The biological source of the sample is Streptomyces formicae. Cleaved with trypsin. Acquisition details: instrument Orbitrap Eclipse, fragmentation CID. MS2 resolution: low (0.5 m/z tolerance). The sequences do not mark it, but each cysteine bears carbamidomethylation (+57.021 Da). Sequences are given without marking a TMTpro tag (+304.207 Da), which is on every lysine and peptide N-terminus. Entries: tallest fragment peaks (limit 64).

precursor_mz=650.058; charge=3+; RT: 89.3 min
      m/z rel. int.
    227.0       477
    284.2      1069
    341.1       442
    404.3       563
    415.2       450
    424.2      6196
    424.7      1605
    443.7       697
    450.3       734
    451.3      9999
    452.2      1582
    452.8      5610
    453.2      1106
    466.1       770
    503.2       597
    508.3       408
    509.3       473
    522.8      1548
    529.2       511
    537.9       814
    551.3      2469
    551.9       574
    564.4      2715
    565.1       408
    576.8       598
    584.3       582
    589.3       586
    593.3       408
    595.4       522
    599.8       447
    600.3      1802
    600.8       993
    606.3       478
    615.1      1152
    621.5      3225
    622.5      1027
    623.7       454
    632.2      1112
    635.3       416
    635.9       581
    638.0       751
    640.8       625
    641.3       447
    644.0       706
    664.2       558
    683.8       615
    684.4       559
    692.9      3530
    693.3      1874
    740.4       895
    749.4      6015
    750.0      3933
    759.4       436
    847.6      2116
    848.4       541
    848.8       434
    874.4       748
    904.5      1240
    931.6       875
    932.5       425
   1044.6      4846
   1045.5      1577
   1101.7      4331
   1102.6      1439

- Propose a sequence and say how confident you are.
    VLEIDGLGPEGLK [99%]

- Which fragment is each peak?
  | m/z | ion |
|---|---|
| 404.3 | b1 |
| 424.2 | y5^2+ |
| 451.3 | y1 |
| 452.2 | y1 isotope |
| 452.8 | y6^2+ |
| 509.3 | y7^2+ |
| 522.8 | b7^2+ |
| 537.9 | y8^2+ |
| 551.3 | b8^2+ |
| 564.4 | y2 |
| 595.4 | y9^2+ |
| 600.3 | b9^2+ |
| 621.5 | y3 |
| 622.5 | y3 isotope |
| 692.9 | b11^2+ |
| 740.4 | b12-18^2+ |
| 749.4 | b12^2+ |
| 759.4 | b4 |
| 847.6 | y5 |
| 848.4 | y5 isotope |
| 874.4 | b5 |
| 904.5 | y6 |
| 931.6 | b6 |
| 932.5 | b6 isotope |
| 1044.6 | b7 |
| 1045.5 | b7 isotope |
| 1101.7 | b8 |
| 1102.6 | b8 isotope |

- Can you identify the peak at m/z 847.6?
  The peak at m/z 847.6 is the ion y5, which here means the last 5 residues (PEGLK), charge 1+.